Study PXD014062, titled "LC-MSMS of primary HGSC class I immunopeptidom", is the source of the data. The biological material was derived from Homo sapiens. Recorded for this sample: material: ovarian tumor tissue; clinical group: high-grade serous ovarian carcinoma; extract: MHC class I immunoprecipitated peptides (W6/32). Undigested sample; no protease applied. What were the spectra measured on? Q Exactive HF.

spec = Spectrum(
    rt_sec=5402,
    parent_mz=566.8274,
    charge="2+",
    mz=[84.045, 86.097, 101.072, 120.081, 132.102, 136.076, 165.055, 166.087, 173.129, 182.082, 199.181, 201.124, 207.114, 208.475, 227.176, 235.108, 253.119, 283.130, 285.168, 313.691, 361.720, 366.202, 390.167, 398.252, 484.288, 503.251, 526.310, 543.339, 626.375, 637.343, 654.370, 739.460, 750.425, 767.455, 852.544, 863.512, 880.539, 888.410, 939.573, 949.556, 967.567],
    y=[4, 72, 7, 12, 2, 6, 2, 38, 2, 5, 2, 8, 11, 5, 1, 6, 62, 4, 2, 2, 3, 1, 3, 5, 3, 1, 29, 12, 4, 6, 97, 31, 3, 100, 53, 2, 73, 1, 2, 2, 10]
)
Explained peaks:
* 166.087 = y1 +F
* 253.119 = y2 +S
* 366.202 = y3 +I
* 285.168 = b2 +RQ
* 398.252 = b3 +L
* 526.310 = b4 +Q
* 654.370 = b5 +Q
* 767.455 = b6 +L
* 880.539 = b7 +I
* 967.567 = b8 +S
* 484.288 = b8^2
* 235.108 = y2-H2O
* 637.343 = b5-NH3
* 750.425 = b6-NH3
* 863.512 = b7-NH3
* 949.556 = b8-H2O
* 626.375 = a5
* 739.460 = a6
* 852.544 = a7
* 939.573 = a8
* 173.129 = internal IS-CO
* 199.181 = internal LI-CO
* 201.124 = internal IS
* 227.176 = internal LI
* 84.045 = imm(Q-NH3)
* 86.097 = imm(L/I)
* 101.072 = imm(Q)
* 120.081 = imm(F)
Suggested sequence: RQLQQLISF
Probability correct: 99%
Chemical formula: C51H85N15O14
Backbone bonds with an ion: 7 of 8
Measured neutral mass: 1131.640 Da